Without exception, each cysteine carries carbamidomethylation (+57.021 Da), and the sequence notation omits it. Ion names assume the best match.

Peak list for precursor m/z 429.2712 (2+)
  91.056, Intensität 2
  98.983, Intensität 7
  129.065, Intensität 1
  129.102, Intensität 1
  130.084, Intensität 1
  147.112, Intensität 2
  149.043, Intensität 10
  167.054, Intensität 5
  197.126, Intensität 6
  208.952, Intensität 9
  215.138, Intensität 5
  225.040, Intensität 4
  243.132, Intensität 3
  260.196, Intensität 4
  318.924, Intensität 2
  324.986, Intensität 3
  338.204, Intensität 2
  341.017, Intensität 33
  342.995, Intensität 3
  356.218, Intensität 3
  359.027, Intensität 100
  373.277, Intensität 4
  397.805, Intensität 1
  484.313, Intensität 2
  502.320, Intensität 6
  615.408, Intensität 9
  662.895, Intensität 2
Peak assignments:
y1 +K	147.112
y2 +L	260.196
y3 +I	373.277
y4 +E	502.320
y5 +I	615.408
b2 +EI	243.132
b3 +I	356.218
y1-H2O	129.102
y1-NH3	130.084
y4-H2O	484.313
b3-H2O	338.204
a2	215.138
Sequence: EIIEILK
Est. probability: 98%
Could also be: n/a
Molecular formula: C40H72N8O12
Calculated mass: 856.5270 Da
Precursor mass error: +1.0 ppm
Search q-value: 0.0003
Stretches of unproven order: E1-I2

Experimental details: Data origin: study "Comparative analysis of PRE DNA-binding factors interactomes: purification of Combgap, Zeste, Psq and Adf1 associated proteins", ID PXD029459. Taxon: Drosophila melanogaster. Sample conditions: strain: S2 cells; material: nuclear extract; extract: immunoprecipitation eluate. The proteins had been digested by trypsin. Mass spectrometer: Orbitrap Fusion Lumos.